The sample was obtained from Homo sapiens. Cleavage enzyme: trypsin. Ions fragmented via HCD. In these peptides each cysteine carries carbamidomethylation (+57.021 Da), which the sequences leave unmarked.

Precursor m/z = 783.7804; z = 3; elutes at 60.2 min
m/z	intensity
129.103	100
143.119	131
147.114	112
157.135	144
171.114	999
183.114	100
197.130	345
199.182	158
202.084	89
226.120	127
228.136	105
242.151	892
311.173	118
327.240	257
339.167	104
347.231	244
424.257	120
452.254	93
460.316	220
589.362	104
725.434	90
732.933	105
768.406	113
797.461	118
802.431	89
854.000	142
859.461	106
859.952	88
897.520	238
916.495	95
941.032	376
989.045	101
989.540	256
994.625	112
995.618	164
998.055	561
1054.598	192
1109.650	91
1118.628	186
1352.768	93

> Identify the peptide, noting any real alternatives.
LGALNSSLQ(deam)LLEDRLHQLSLK 95%

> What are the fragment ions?
y1 147.114, y3 347.231, y4 460.316, y6 725.434, y8 994.625, y9 1109.650, y12^2+ 732.933, y13^2+ 797.461, y14^2+ 854.000, y15^2+ 897.520, y16^2+ 941.032, y17^2+ 998.055, y18^2+ 1054.598, y20^2+ 1118.628, b2 171.114, b3 242.151, y1-H2O 129.103, y17-H2O^2+ 989.045, y17-NH3^2+ 989.540, b5-NH3 452.254, a2 143.119, int NS 202.084, int LN 228.136